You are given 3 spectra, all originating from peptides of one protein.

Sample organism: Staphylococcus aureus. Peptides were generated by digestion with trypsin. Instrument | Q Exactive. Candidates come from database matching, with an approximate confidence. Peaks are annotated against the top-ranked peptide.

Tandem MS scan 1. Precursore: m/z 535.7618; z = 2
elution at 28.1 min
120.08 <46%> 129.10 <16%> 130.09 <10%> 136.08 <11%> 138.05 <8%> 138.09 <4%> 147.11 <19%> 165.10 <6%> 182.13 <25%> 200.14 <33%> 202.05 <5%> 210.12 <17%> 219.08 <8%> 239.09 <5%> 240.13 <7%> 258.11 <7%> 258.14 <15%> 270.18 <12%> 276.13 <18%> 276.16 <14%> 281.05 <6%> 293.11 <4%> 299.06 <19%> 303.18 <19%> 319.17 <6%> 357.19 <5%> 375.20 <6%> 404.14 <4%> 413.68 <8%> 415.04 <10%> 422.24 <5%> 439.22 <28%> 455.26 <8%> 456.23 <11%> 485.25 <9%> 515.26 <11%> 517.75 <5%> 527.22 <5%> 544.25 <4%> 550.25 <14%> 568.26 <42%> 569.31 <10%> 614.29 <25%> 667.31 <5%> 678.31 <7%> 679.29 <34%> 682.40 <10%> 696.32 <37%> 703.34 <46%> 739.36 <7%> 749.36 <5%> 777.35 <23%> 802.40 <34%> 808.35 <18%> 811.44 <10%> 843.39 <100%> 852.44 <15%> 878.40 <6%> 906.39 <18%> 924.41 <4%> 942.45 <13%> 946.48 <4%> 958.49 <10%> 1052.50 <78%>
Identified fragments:
- y_1, 147.11
- y_2, 276.16
- y_3, 439.22
- y_4, 568.26
- y_5, 696.32
- y_6, 843.39
- y_7, 942.45
- b_3, 375.20
- b_7, 924.41
- y_1-H2O, 129.10
- y_1-NH3, 130.09
- y_2-H2O, 258.14
- y_4-H2O, 550.25
- y_5-H2O, 678.31
- y_5-NH3, 679.29
- y_6-NH3++, 413.68
- b_2-H2O, 210.12
- b_3-H2O, 357.19
- b_4-H2O, 485.25
- b_5-H2O, 614.29
- b_6-H2O, 777.35
- b_7-H2O, 906.39
- a_2, 200.14
- int QE, 258.11
- int FQ, 276.13
- int EY, 293.11
- immonium F, 120.08
- immonium Y, 136.08
Peptide: QVFQEYEK
Conf.: 0.99
Not ruled out: none

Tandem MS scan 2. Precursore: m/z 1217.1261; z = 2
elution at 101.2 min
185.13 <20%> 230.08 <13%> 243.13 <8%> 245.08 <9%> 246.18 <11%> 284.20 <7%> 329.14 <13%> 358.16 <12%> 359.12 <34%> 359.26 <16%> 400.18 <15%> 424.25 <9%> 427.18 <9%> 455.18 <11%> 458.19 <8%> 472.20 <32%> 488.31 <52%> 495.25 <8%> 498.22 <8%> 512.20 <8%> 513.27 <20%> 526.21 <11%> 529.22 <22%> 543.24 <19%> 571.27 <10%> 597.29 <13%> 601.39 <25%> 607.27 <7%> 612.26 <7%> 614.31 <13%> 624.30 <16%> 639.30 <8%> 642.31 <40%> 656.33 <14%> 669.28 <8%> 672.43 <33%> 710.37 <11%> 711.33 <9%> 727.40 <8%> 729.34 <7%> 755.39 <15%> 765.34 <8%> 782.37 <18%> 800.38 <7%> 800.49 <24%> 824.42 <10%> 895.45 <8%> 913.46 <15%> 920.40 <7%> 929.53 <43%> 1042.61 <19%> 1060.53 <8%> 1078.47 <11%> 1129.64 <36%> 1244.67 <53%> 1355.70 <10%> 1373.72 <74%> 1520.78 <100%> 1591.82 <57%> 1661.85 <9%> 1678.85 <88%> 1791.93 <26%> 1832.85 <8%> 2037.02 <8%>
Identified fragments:
- y_2, 246.18
- y_3, 359.26
- y_4, 488.31
- y_5, 601.39
- y_6, 672.43
- y_7, 800.49
- y_8, 929.53
- y_9, 1042.61
- y_10, 1129.64
- y_11, 1244.67
- y_12, 1373.72
- y_13, 1520.78
- y_14, 1591.82
- y_15, 1678.85
- y_16, 1791.93
- b_2, 185.13
- b_3, 284.20
- b_5, 513.27
- b_6, 642.31
- b_7, 755.39
- b_9, 913.46
- b_10, 1060.53
- b_17, 1832.85
- y_12-H2O, 1355.70
- b_5-H2O, 495.25
- b_6-H2O, 624.30
- b_8-H2O, 824.42
- b_9-H2O, 895.45
- a_6, 614.31
- a_7, 727.40
- int ND, 230.08
- int EL, 243.13
- int DE, 245.08
- int VND, 329.14
- int DEL, 358.16
- int NDE, 359.12
- int AVND, 400.18
- int VNDE, 458.19
- int NDEL, 472.20
Peptide: IAVNDELSAFEDSIEQAIELVK
Conf.: 0.99
Not ruled out: none

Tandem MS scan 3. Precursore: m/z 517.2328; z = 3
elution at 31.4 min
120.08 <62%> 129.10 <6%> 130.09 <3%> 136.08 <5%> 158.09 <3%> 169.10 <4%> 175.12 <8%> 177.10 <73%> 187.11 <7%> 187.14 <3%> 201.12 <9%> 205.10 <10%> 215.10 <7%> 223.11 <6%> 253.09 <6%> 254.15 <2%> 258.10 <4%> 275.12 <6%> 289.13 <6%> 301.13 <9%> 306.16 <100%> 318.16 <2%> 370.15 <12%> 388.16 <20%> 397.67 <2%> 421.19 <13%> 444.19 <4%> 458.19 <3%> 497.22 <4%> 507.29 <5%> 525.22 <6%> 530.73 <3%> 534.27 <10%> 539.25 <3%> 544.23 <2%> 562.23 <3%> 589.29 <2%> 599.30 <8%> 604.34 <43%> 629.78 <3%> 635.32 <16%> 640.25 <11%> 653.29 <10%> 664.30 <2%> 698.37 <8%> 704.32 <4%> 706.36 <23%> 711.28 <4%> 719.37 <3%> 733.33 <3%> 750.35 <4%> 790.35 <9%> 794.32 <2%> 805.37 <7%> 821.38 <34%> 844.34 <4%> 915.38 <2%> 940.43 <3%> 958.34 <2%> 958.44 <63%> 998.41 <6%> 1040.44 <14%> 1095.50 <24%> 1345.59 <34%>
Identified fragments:
- y_1, 175.12
- y_2, 306.16
- y_3, 421.19
- y_4, 534.27
- y_5, 635.32
- y_6, 706.36
- y_7, 821.38
- y_8, 958.44
- y_9, 1095.50
- y_10++, 629.78
- y_11, 1345.59
- b_2, 205.10
- b_7, 844.34
- b_8, 915.38
- b_8++, 458.19
- y_1-NH3, 158.09
- y_2-NH3, 289.13
- y_8-H2O, 940.43
- y_9-H2O++, 539.25
- y_11-H2O++, 664.30
- b_9-H2O, 998.41
- a_2, 177.10
- int HD, 253.09
- int HH, 275.12
- int YH, 301.13
- int SYH-H2O, 370.15
- int SYH, 388.16
- int SYHH, 525.22
- immonium F, 120.08
- immonium Y, 136.08
Peptide: GFSYHHDATLDMR
Conf.: 0.99
Not ruled out: none

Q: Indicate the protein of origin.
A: Ribosomal RNA small subunit methyltransferase H (rsmH, P60485).

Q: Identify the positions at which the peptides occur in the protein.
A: GFSYHHDATLDMR (114-126), IAVNDELSAFEDSIEQAIELVK (211-232), QVFQEYEK (252-259).

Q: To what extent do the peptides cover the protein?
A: 43 of 311 residues (14%).